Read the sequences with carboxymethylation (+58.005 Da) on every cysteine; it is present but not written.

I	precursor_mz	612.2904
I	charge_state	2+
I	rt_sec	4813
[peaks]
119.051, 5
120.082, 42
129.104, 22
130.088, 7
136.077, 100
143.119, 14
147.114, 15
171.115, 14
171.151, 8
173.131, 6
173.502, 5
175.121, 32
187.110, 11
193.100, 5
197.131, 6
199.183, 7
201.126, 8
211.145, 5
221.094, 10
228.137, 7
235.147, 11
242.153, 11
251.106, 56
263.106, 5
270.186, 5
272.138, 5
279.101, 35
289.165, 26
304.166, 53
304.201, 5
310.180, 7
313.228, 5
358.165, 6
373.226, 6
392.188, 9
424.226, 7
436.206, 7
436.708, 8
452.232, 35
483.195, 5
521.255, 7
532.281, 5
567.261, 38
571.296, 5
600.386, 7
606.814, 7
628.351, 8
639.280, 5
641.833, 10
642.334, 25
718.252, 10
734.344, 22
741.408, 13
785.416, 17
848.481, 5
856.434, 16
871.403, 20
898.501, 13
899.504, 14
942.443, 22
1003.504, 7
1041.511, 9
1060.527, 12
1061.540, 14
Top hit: YGFDVAFNYK
Chance of being right: 99%
Next best: -
Modified residues: none | Calculated monoisotopic mass: 1222.5659 Da | Precursor mass error: +0.3 ppm | Cleavages seen: 9 of 9 | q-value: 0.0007 | Observed mass: 1222.566 Da | Order not shown by the fragments: none
Interpreted peaks: 120.082 -> Imm-F, 129.104 -> y1-H2O, 130.088 -> y1-NH3, 136.077 -> Imm-Y, 147.114 -> y1, 193.100 -> a2, 221.094 -> b2, 310.180 -> y2, 424.226 -> y3, 483.195 -> b4, 571.296 -> y4, 642.334 -> y5, 741.408 -> y6, 856.434 -> y7, 1003.504 -> y8, 1060.527 -> y9

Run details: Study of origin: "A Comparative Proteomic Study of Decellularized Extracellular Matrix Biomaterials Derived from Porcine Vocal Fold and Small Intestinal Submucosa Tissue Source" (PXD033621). The sample was sourced from Sus scrofa. Peptides were generated by digestion with trypsin. Note that the instrument was Orbitrap Fusion.